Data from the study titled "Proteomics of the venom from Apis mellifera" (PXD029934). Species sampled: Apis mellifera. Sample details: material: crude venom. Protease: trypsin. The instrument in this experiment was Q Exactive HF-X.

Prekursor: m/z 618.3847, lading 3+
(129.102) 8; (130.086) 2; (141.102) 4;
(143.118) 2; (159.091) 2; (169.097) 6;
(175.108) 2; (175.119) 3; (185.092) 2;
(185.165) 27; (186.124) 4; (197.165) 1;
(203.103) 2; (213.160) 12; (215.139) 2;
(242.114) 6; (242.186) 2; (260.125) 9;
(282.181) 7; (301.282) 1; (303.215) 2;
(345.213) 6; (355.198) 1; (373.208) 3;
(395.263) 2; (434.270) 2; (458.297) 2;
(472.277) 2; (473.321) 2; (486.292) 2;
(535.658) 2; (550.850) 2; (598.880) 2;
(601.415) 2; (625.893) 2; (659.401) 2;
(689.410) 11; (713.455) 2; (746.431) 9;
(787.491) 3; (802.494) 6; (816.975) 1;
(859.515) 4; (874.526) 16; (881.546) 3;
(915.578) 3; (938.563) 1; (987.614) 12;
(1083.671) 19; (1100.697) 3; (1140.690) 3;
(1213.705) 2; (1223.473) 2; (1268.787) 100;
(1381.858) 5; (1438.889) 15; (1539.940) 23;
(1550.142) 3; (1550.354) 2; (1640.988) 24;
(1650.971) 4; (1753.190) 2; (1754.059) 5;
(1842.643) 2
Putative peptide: VLTTGLPALISWIK(+57.02)RK, 75%
Fragment annotation: 129.10 = y1-H2O, 130.09 = y1-NH3, 141.10 = internal PA-CO, 159.09 = imm(W), 169.10 = internal PA, 175.11 = internal TT-CO, 185.09 = internal TT-H2O, 185.17 = a2, 203.10 = internal TT, 213.16 = b2, 215.14 = internal LT, 242.11 = internal TTG-H2O, 260.13 = internal TTG, 282.18 = internal LPA, 303.22 = y2, 373.21 = internal LTTG, 395.26 = internal LPAL, 472.28 = b5, 550.85 = y8²⁺, 601.42 = y4, 625.89 = y10-H2O²⁺, 787.49 = y5, 874.53 = y6, 987.61 = y7, 1083.67 = y8-NH3, 1100.70 = y8, 1268.79 = y10, 1381.86 = y11, 1438.89 = y12, 1539.94 = y13, 1640.99 = y14, 1754.06 = y15